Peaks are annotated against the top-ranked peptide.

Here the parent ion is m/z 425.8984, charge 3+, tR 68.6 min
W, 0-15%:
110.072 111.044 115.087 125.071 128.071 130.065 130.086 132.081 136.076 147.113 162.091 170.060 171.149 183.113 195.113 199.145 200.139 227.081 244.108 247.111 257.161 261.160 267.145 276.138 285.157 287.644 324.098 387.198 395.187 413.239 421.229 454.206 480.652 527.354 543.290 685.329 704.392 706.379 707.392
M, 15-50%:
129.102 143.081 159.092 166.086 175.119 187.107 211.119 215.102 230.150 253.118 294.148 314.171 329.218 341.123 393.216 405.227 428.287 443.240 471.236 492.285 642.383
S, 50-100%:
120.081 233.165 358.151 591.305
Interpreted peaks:
y1 +K: 147.113
y2 +M[Oxidation]: 294.148
y3 +V: 393.216
y4 +V: 492.285
y6 +DV: 706.379
b2 +WG: 244.108
b3 +N: 358.151
b4 +I: 471.236
b6 +VD: 685.329
y1-H2O: 129.102
y1-NH3: 130.086
y2-CH4SO: 230.150
y2-H2O: 276.138
y3-CH4SO: 329.218
y4-CH4SO: 428.287
y5-CH4SO: 527.354
y6-CH4SO: 642.383
b3-NH3: 341.123
b4-NH3: 454.206
a4: 443.240
int(GNI): 285.157
int(VDV): 314.171
int(VDVV): 413.239
immonium W: 159.092
Candidates, best first:
* WGNIVDVVVM[Oxidation]K (99%)
Modified residues: oxidation on M10; Error: +3.2 ppm; Backbone bonds with an ion: 9 of 10; Order not fixed by the main ion series: W1-G2

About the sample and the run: The specimen is from Drosophila melanogaster. The proteins had been digested by trypsin. Spectra were recorded on Q Exactive using HCD fragmentation.